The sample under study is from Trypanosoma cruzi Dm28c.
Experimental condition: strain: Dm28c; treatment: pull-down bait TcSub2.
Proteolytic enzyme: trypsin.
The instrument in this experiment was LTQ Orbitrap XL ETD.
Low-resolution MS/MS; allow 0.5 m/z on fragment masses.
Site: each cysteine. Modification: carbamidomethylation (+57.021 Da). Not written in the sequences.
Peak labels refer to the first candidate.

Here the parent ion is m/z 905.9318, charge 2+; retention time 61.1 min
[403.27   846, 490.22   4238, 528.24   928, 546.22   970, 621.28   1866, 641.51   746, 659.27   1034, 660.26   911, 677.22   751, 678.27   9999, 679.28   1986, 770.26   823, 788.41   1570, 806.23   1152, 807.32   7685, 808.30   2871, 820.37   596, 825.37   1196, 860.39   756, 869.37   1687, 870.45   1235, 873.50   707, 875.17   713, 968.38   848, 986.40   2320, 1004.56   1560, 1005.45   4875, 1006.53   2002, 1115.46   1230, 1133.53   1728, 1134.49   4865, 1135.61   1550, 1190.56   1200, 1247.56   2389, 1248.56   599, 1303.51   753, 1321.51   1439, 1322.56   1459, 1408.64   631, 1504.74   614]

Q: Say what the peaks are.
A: y3 403.27; y4 490.22; b5-H2O 546.22; y5 621.28; b6-H2O 659.27; b6 677.22; y6 678.27; y6 isotope 679.28; b7-H2O 788.41; b7 806.23; y7 807.32; y7 isotope 808.30; b9-H2O 986.40; b9 1004.56; y9 1005.45; y9 isotope 1006.53; b10-H2O 1115.46; b10 1133.53; y10 1134.49; y10 isotope 1135.61; b11 1190.56; y11 1247.56; y11 isotope 1248.56; b12-H2O 1303.51; b12 1321.51; b12 isotope 1322.56; b13 1408.64; b14-NH3 1504.74

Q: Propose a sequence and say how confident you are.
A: TMTTELEVVEGMSIDR (firm)

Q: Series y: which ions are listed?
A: y3, y4, y5, y6, y7, y9, y10 and y11.

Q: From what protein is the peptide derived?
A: Chaperonin HSP60, mitochondrial (HSP60, Q95046), residues 189 to 204 (other genes whose proteins hold it: 16).

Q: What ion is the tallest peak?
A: For m/z 678.27, the assignment is y6: the last 6 residues (GMSIDR), charge 1+.